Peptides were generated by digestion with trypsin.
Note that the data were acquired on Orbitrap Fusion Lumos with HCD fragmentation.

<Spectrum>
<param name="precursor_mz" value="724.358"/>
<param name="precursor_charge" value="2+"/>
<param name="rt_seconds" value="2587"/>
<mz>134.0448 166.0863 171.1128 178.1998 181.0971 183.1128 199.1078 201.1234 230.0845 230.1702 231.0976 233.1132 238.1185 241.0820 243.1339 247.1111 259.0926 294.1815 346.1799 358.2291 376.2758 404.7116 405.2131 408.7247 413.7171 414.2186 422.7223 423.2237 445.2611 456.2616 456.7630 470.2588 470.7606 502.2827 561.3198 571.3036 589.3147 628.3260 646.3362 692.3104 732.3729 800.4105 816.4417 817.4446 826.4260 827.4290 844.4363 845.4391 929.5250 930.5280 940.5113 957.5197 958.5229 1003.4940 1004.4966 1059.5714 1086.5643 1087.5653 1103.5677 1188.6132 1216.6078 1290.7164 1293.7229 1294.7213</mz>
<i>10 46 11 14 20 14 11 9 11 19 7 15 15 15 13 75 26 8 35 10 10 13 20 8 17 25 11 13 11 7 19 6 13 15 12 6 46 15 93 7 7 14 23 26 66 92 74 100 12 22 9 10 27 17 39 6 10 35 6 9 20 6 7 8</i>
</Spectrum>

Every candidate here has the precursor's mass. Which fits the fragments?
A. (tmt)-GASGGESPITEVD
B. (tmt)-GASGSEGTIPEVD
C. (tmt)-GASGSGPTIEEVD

It's C: (tmt)-GASGSGPTIEEVD.

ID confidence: 99%
Assignments:
  134.04 y1+
  230.17 tag ion
  233.11 y2+
  358.23 b2+
  445.26 b3+
  502.28 b4+
  561.32 a5+
  571.30 b5-H2O+
  589.31 b5+
  628.33 b6-H2O+
  646.34 b6+
  816.44 a8+
  826.43 b8-H2O+
  844.44 b8+
  929.53 a9+
  957.52 b9+
  1086.56 b10+